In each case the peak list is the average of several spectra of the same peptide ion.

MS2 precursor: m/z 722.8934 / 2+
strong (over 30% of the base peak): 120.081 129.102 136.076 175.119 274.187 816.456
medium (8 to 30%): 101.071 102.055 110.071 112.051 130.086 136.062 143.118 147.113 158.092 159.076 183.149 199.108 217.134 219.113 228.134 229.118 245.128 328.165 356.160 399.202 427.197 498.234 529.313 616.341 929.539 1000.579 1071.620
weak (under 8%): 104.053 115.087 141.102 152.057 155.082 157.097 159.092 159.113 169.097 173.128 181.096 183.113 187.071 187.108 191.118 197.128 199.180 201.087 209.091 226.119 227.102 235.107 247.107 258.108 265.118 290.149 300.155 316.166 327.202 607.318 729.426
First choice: EPFAAISISGPISR [near certain, 99%]
Elemental formula: C65H105N17O20; Calculated monoisotopic mass: 1443.7722 Da; Share of listed intensity explained: 50%; From protein: Transcriptional repressor IclR (iclR, P16528)
Labelled peaks: 102.06 = a1, 120.08 = Imm-F, 155.08 = GP internal, 158.09 = y1-17, 175.12 = y1, 191.12 = FA-28 internal, 199.11 = a2, 209.09 = b2-18, 219.11 = FA internal, 227.10 = b2, 245.13 = y2-17, 290.15 = FAA internal, 316.17 = PFA internal, 356.16 = b3-18, 427.20 = b4-18, 498.23 = b5-18, 529.31 = y5, 616.34 = y6, 729.43 = y7, 816.46 = y8, 929.54 = y9, 1000.58 = y10, 1071.62 = y11

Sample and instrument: The sample under study is from Escherichia coli. Note that fragmentation was by HCD.